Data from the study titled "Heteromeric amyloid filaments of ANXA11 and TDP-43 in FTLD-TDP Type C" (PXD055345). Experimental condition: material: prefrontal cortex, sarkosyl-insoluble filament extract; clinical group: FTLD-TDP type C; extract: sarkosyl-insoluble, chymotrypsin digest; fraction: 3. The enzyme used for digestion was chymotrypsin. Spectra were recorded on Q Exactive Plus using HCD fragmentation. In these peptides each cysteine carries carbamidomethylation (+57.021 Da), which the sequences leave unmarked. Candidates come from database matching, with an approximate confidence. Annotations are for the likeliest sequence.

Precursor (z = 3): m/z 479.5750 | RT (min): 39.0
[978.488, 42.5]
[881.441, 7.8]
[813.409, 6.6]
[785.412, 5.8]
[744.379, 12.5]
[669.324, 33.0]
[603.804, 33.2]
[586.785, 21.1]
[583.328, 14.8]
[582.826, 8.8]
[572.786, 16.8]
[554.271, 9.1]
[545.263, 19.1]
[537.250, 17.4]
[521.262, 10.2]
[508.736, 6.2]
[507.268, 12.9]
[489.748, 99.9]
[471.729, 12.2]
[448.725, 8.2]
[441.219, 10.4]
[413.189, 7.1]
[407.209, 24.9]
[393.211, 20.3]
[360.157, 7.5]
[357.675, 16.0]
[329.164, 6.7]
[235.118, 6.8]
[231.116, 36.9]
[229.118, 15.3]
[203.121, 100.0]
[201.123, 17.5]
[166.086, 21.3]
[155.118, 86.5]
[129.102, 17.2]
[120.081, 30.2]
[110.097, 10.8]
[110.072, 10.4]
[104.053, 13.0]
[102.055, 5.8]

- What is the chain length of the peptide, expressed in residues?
  Its length is 12 residues.

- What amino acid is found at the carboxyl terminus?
  F (phenylalanine).

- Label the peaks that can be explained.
  166.086 is y1 +F; 744.379 is y6; 881.441 is y7 +H; 441.219 is y7(2+); 978.488 is y8 +P; 489.748 is y8(2+); 554.271 is y9(2+) +E; 603.804 is y10(2+) +V; 669.324 is y11(2+) +M; 231.116 is b2 +VM; 586.785 is b10(2+); 545.263 is y9-H2O(2+); 203.121 is a2; 201.123 is internal VE-CO; 229.118 is internal VE; 235.118 is internal PH; 360.157 is internal MVE; 102.055 is E immonium; 104.053 is M immonium; 110.072 is H immonium; 120.081 is F immonium

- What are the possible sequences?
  {"VMVEPHRHEGVF": "99%"}

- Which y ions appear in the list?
  y1, y6, y7, y8, y9, y10 and y11.

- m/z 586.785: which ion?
  m/z 586.785 is due to b10(2+), that is, the first 10 residues (VMVEPHRHEG), charge 2+.

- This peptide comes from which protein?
  rRNA 2'-O-methyltransferase fibrillarin (FBL, P22087), residues 86 to 97.